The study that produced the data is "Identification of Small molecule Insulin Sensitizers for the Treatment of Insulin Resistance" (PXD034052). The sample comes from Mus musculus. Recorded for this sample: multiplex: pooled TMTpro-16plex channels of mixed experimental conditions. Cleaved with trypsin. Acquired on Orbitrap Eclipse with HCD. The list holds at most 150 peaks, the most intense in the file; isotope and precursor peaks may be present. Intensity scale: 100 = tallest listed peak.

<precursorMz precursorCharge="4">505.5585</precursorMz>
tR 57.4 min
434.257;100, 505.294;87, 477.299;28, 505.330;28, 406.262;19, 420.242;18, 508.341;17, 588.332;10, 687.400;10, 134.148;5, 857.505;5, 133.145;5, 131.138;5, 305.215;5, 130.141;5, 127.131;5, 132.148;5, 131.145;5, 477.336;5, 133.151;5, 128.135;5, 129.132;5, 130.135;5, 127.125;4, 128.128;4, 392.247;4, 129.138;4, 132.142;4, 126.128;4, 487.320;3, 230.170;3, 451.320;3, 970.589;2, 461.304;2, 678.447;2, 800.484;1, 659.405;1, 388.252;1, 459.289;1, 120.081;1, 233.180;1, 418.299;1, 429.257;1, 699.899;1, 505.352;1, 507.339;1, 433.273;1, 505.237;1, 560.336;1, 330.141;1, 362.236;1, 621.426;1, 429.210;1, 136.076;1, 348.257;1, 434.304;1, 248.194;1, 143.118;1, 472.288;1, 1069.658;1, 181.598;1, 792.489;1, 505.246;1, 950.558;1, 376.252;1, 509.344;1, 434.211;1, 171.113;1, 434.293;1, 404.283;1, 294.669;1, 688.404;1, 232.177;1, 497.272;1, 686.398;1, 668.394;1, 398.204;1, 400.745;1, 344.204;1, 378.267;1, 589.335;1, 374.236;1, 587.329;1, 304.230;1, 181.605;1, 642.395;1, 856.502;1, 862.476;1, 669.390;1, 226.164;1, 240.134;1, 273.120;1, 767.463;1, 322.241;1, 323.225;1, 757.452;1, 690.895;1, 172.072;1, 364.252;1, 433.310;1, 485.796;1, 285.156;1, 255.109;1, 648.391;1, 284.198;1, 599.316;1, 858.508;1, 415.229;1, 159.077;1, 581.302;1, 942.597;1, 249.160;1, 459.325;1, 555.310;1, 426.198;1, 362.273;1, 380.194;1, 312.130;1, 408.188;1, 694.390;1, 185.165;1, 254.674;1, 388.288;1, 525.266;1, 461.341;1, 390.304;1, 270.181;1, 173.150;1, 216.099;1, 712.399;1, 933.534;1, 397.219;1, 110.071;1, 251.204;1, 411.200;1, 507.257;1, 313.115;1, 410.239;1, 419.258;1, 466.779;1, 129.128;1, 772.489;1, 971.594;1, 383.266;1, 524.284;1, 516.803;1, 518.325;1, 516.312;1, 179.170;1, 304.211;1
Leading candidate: [TMTpro]-PGEVLGLVGTNGIGK[TMTpro]
Match confidence: 0.99
PTMs: a TMTpro tag on the N-terminus and a TMTpro tag on K15
Chemical formula: C78[13C]14H157N19[15N]4O26
Monoisotopic mass: 2018.2021 Da
Precursor error: +1.4 ppm
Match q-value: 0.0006
Protein: ATP-binding cassette sub-family E member 1 (Abce1, P61222)
Organism: Mus musculus
Measured neutral mass: 2018.205 Da
Order taken from the database: P1-G2, G9-T10
Fragment ions:
- reporter ion, 126.128
- reporter ion, 127.125
- reporter ion, 127.131
- reporter ion, 128.128
- reporter ion, 128.135
- reporter ion, 129.128
- reporter ion, 129.132
- reporter ion, 129.138
- reporter ion, 130.135
- reporter ion, 130.141
- reporter ion, 131.138
- reporter ion, 131.145
- reporter ion, 132.142
- reporter ion, 132.148
- reporter ion, 133.145
- reporter ion, 133.151
- reporter ion, 134.148
- y1(2+), 226.164
- y2(2+), 254.674
- GTN-H2O internal, 255.109
- VLG internal, 270.181
- GTN internal, 273.120
- LGL internal, 284.198
- NGI internal, 285.156
- intact tag, 305.215
- GTNG internal, 330.141
- VLGL internal, 383.266
- y1-H2O, 433.310
- y1-NH3, 434.293
- y1, 451.320
- b2, 459.289
- y7-H2O(2+), 466.779
- y2, 508.341
- y2 isotope, 509.344
- y8-H2O(2+), 516.312
- y8-NH3(2+), 516.803
- a3, 560.336
- b3, 588.332
- b3 isotope, 589.335
- y3, 621.426
- a4, 659.405
- y4, 678.447
- b4, 687.400
- b4 isotope, 688.404
- a5, 772.489
- y5, 792.489
- b5, 800.484
- b6, 857.505
- b6 isotope, 858.508
- y7-NH3, 933.534
- a7, 942.597
- y7, 950.558
- b7, 970.589
- b7 isotope, 971.594
- b8, 1069.658